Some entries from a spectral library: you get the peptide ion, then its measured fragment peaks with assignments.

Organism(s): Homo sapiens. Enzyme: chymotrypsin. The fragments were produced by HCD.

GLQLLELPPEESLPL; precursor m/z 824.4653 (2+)
(136.076, 11%)
(159.092, 3%)
(165.055, 5%)
(166.087, 4%)
(173.129, 5%) int SL-CO
(178.309, 7%)
(178.317, 15%)
(182.082, 8%)
(183.150, 4%)
(197.129, 4%)
(200.103, 3%)
(200.140, 4%)
(201.124, 10%) int SL
(215.140, 3%) int LE-CO
(216.099, 4%)
(225.124, 3%) int LE-H2O
(227.176, 3%) int LL
(228.135, 3%)
(229.119, 4%)
(229.155, 100%) y2
(242.151, 8%) int LQ
(243.135, 6%) int LE
(293.114, 3%)
(299.172, 12%) b3
(324.157, 5%) int PPE
(356.219, 3%) int LLE
(367.235, 4%)
(412.257, 10%) b4
(453.200, 14%) int PPEE
(480.320, 5%)
(497.346, 3%) a5
(522.221, 9%)
(523.290, 4%)
(524.274, 4%)
(525.342, 7%) b5
(540.232, 9%) int PPEES
(541.300, 5%)
(607.311, 3%)
(625.321, 11%)
(635.306, 20%)
(636.374, 5%) b6-H2O
(653.316, 31%) int PPEESL
(654.384, 16%) b6
(670.707, 6%)
(671.041, 6%)
(671.374, 4%)
(722.445, 3%)
(739.474, 3%) a7
(751.422, 4%)
(766.401, 6%) y7-H2O
(767.469, 14%) b7
(881.464, 52%) y8
(883.991, 4%)
(884.240, 3%)
(884.491, 7%)
(895.446, 4%)
(972.578, 3%)
(1005.554, 10%)
(1036.580, 3%)
(1062.097, 4%)
(1074.278, 3%)
(1126.628, 5%)
(1306.694, 6%) b12
(1419.773, 4%) b13
Reliability: almost certain

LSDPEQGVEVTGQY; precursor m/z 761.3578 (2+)
(136.076, 28%) Imm-Y
(159.077, 28%) int TG
(165.055, 17%)
(169.061, 19%)
(176.103, 25%)
(178.311, 12%)
(182.082, 44%) y1
(186.088, 78%) int QG
(201.124, 26%) b2
(227.103, 32%) int PE
(229.119, 12%) int VE
(229.155, 46%)
(247.108, 11%)
(286.140, 16%) int GVE
(287.136, 98%) int TGQ
(292.130, 46%) y2-H2O
(293.114, 77%) y2-NH3
(298.141, 20%) b3-H2O
(310.141, 36%) y2
(312.156, 17%)
(316.151, 20%) b3
(342.130, 11%) int DPE
(350.136, 55%) y3-NH3
(355.162, 73%) int PEQ
(367.162, 23%) y3
(369.178, 10%)
(385.209, 13%) int GVEV
(386.205, 19%) int VTGQ
(404.215, 10%)
(412.184, 17%) int PEQG
(414.200, 10%) int EQGV
(451.184, 36%) y4-NH3
(468.210, 52%) y4
(468.246, 14%)
(470.189, 11%) int DPEQ
(478.224, 13%)
(483.258, 18%)
(486.257, 17%)
(497.237, 11%)
(510.268, 15%)
(511.253, 36%) int PEQGV
(515.248, 26%)
(542.247, 28%) b5
(567.279, 17%) y5
(626.280, 15%)
(640.295, 27%) int PEQGVE
(652.295, 18%) b6-H2O
(670.306, 56%) b6
(696.321, 27%) y6
(713.312, 21%)
(727.328, 28%) b7
(739.364, 25%)
(808.385, 21%) b8-H2O
(809.374, 15%) b8-NH3
(826.396, 100%) b8
(840.412, 10%)
(937.428, 18%) b9-H2O
(938.419, 12%) b9-NH3
(955.438, 85%) b9
(1036.496, 15%) b10-H2O
(1054.507, 57%) b10
(1155.555, 15%) b11
(1267.677, 20%)
(1295.672, 43%)
Reliability: almost certain

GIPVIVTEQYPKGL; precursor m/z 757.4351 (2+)
(129.103, 27%)
(136.076, 13%) Imm-Y
(143.118, 28%) a2
(157.134, 11%)
(166.087, 19%)
(169.134, 70%)
(171.113, 9%) b2
(178.311, 28%)
(178.318, 22%)
(185.129, 11%)
(197.129, 91%)
(199.181, 13%)
(201.124, 11%)
(215.139, 14%)
(226.155, 38%)
(227.176, 18%)
(229.119, 9%)
(243.134, 10%)
(246.145, 17%)
(268.166, 17%) b3
(286.140, 24%)
(300.156, 10%)
(310.213, 57%) int IPV
(317.219, 12%) y3
(342.203, 11%)
(356.219, 11%)
(367.235, 17%) b4
(371.230, 14%)
(381.287, 9%)
(399.225, 52%)
(409.282, 24%) int PVIV
(414.272, 80%) y4
(429.199, 11%)
(439.257, 9%)
(457.267, 15%)
(466.304, 10%)
(480.319, 10%) b5
(484.314, 31%)
(512.309, 19%)
(516.315, 12%)
(552.341, 14%)
(570.351, 18%)
(577.336, 27%) y5
(578.268, 12%)
(626.352, 9%)
(627.337, 12%)
(629.399, 27%)
(634.811, 12%)
(672.384, 62%) y12(2+)
(705.394, 10%) y6
(742.484, 13%)
(767.431, 10%)
(784.385, 10%)
(834.437, 22%) y7
(930.494, 21%)
(935.485, 76%) y8
(986.553, 27%)
(996.497, 16%)
(1016.542, 9%) y9-H2O
(1034.553, 91%) y9
(1147.637, 100%) y10
(1175.588, 29%)
(1246.707, 18%) y11
(1343.760, 22%) y12
Reliability: almost certain

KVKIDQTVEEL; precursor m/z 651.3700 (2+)
(129.103, 13%)
(132.102, 17%) y1
(173.129, 3%) int TV-CO
(187.145, 3%)
(197.129, 4%)
(199.108, 7%)
(201.124, 4%) int TV
(227.103, 34%)
(228.171, 3%) b2
(229.119, 4%) int ID
(241.083, 6%) int EE-H2O
(243.135, 31%) y2-H2O
(259.093, 9%) int EE
(261.145, 6%) y2
(284.125, 9%)
(293.114, 5%)
(330.113, 3%)
(334.141, 3%)
(352.151, 4%)
(354.167, 3%)
(356.267, 3%) b3
(358.162, 3%) int VEE
(362.136, 3%)
(372.178, 8%) y3-H2O
(390.188, 4%) y3
(398.241, 3%) b7-H2O(2+)
(406.199, 4%)
(407.247, 3%) b7(2+)
(426.200, 3%)
(429.182, 3%)
(431.194, 6%)
(442.783, 7%)
(447.776, 4%) b8-H2O(2+)
(449.205, 100%)
(451.341, 3%) b4-H2O
(456.781, 4%) b8(2+)
(469.351, 4%) b4
(484.315, 3%)
(486.203, 4%)
(512.297, 4%) b9-H2O(2+)
(521.302, 9%) b9(2+)
(521.785, 12%)
(542.306, 4%)
(552.214, 9%)
(571.826, 4%)
(574.249, 8%)
(576.818, 4%) b10-H2O(2+)
(584.378, 7%) b5
(585.824, 14%) b10(2+)
(642.366, 4%) precursor-H2O(2+)
(685.389, 4%)
(712.437, 7%) b6
(728.440, 6%)
(795.474, 3%) b7-H2O
(813.485, 10%) b7
(866.391, 3%)
(875.395, 3%)
(894.543, 6%) b8-H2O
(896.917, 3%)
(912.554, 27%) b8
(1041.597, 24%) b9
(1057.555, 3%)
(1074.570, 3%) y9
(1170.639, 7%) b10
Reliability: almost certain

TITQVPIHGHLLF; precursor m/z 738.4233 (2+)
(129.103, 9%)
(136.076, 6%)
(159.092, 10%)
(169.098, 15%)
(169.134, 7%)
(171.150, 29%)
(178.314, 10%)
(187.145, 53%) a2
(188.071, 75%)
(197.129, 9%) b2-H2O
(199.145, 14%)
(205.098, 44%)
(212.103, 7%)
(215.140, 33%) b2
(230.114, 37%)
(282.182, 8%)
(304.166, 13%)
(316.188, 7%) b3
(329.183, 14%) int TQV
(419.230, 13%)
(426.236, 14%) b4-H2O
(444.247, 14%) b4
(492.276, 9%)
(525.305, 7%) b5-H2O
(542.285, 8%) int PIHGH
(542.800, 8%) b10(2+)
(543.314, 9%) b5
(548.818, 7%)
(567.974, 8%)
(586.337, 6%) y5
(599.342, 9%) b11(2+)
(624.017, 7%)
(631.358, 11%) y11(2+)
(655.369, 20%) int PIHGHL
(666.827, 7%)
(667.329, 13%)
(723.396, 15%) y6
(740.362, 7%)
(740.863, 19%)
(766.400, 12%)
(768.453, 22%)
(781.880, 9%)
(782.381, 22%)
(790.889, 8%)
(791.388, 18%)
(799.900, 7%)
(846.410, 13%)
(851.457, 12%)
(854.915, 9%)
(855.416, 39%)
(881.450, 7%)
(904.950, 17%)
(915.522, 6%)
(933.533, 100%) y8
(935.521, 10%)
(949.518, 14%)
(954.484, 6%)
(983.544, 8%)
(1032.601, 22%) y9
(1075.493, 7%)
(1084.591, 7%) b10
(1096.629, 6%)
(1143.636, 7%) y10-NH3
(1261.708, 27%) y11
Reliability: almost certain

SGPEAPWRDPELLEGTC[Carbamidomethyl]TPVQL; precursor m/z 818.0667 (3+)
(166.087, 9%)
(169.134, 37%) int PV-CO
(178.310, 8%)
(178.316, 29%)
(182.082, 15%)
(197.129, 44%) int PV
(201.124, 15%)
(214.155, 10%)
(227.103, 20%) int PE
(228.135, 9%) int VQ
(242.150, 100%) y2-H2O
(243.135, 81%) y2-NH3
(260.161, 61%) y2
(283.130, 16%)
(298.141, 26%) int PEA
(325.152, 12%)
(325.188, 60%) int PVQ
(348.124, 13%)
(353.147, 15%) b4-H2O
(371.157, 12%) b4
(393.178, 9%)
(424.184, 18%) b5-H2O
(433.213, 13%)
(439.256, 22%) y4-NH3
(442.195, 42%) b5
(443.252, 13%)
(456.283, 62%) y4
(461.208, 38%)
(546.297, 13%)
(556.280, 9%)
(574.292, 37%)
(611.779, 14%) b11(2+)
(612.281, 14%) b11(2+) 13C
(654.324, 10%)
(668.322, 39%) b12(2+)
(676.882, 19%)
(687.377, 12%)
(724.864, 27%) b13(2+)
(727.406, 12%)
(781.366, 14%) int PWRDPE
(789.386, 23%) b14(2+)
(808.939, 12%)
(809.433, 15%)
(859.415, 18%) b16-H2O(2+)
(868.421, 25%) b16(2+)
(881.429, 15%) b8
(893.926, 18%)
(894.440, 18%)
(944.449, 15%)
(953.454, 16%)
(989.954, 17%) b18-H2O(2+)
(996.457, 30%) b9
(998.960, 18%) b18(2+)
(1007.534, 12%)
(1111.612, 18%)
(1136.577, 21%)
(1222.552, 27%) b11
(1224.697, 36%)
(1335.635, 39%) b12
(1352.756, 20%)
(1448.720, 38%) b13
(1577.761, 30%) b14
(1634.784, 10%) b15
(1735.830, 9%) b16
Reliability: almost certain